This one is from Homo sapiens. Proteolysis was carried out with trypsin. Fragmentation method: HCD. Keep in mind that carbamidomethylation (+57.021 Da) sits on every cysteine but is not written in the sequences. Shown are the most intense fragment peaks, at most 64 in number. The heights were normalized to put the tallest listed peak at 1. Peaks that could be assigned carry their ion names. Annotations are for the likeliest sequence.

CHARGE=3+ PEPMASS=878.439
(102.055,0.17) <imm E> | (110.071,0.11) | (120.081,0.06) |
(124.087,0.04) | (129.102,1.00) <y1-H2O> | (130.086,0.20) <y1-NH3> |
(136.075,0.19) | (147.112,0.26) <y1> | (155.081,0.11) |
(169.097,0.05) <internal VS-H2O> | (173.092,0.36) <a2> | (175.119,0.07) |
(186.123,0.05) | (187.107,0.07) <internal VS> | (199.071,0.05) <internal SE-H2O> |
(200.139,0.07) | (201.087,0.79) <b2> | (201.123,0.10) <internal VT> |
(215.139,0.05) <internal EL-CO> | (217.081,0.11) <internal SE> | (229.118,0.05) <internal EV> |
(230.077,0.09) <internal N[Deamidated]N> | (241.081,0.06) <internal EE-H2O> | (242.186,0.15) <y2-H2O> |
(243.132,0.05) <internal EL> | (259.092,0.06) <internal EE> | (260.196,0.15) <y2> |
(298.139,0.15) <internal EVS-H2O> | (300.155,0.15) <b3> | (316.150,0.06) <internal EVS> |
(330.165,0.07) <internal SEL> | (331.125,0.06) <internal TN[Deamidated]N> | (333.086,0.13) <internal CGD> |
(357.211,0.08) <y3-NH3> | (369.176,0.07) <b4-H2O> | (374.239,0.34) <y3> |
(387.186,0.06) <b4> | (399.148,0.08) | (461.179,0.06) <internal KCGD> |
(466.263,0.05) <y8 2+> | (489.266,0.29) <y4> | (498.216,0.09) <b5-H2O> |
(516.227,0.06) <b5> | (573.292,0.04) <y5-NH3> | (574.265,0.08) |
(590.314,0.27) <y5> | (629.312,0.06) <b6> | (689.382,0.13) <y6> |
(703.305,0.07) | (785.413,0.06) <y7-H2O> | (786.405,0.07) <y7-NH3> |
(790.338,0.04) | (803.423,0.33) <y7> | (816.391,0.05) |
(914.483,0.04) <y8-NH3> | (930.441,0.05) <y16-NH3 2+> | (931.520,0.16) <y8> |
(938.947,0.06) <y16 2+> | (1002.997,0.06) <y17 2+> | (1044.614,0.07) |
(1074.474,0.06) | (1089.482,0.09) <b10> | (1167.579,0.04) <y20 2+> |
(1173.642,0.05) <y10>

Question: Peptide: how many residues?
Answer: 23 residues in total.

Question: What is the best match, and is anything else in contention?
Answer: AEVSELKCGDLEEELKNVTN[Deamidated]NLK [90%]; AEVSELKCGDLEEELKNVTNN[Deamidated]LK [10%]
Same sequence; the site is what is uncertain.

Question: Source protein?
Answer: Tropomyosin alpha-4 chain (TPM4, P67936), residues 147 to 169.

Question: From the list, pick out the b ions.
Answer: b2, b3, b4, b5, b6 and b10.